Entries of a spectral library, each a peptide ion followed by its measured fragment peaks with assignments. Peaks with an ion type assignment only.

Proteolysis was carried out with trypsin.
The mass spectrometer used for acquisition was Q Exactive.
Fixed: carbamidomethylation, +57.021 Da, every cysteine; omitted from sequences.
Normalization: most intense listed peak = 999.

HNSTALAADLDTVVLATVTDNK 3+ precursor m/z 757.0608
110.0715 (rel. 255) = immonium H / 129.1017 (rel. 493) = y1-H2O / 130.0858 (rel. 118) = y1-NH3 / 147.1122 (rel. 103) = y1 / 173.1281 (rel. 104) = TV-CO internal / 185.1635 (rel. 61) = VL-CO internal / 187.0712 (rel. 98) = AD internal / 199.1444 (rel. 57) = VV internal / 201.1222 (rel. 314) = TV internal / 213.1588 (rel. 82) = VL internal /
217.0816 (rel. 76) = DT internal / 229.1176 (rel. 230) = DL internal / 244.1275 (rel. 55) = y2-NH3 / 252.1080 (rel. 240) = b2 / 258.1078 (rel. 114) = AAD internal / 261.1545 (rel. 356) = y2 / 312.6572 (rel. 71) = b6²⁺ / 348.1755 (rel. 235) = b7²⁺ / 376.1818 (rel. 109) = y3 / 383.6926 (rel. 68) = b8²⁺ /
441.2031 (rel. 93) = b9²⁺ / 477.2293 (rel. 413) = y4 / 511.2242 (rel. 207) = b5 / 576.2964 (rel. 154) = y5 / 624.3082 (rel. 606) = b6 / 677.3412 (rel. 272) = y6 / 695.3460 (rel. 407) = b7 / 696.3372 (rel. 70) = b14-NH3²⁺ / 748.3822 (rel. 396) = y7 / 766.3840 (rel. 135) = b8 /
861.4652 (rel. 129) = y8 / 881.4147 (rel. 999) = b9 / 960.5314 (rel. 270) = y9 / 1192.5510 (rel. 265) = b12-H2O / 1210.5710 (rel. 211) = b12
Assignment confidence: very high, 99%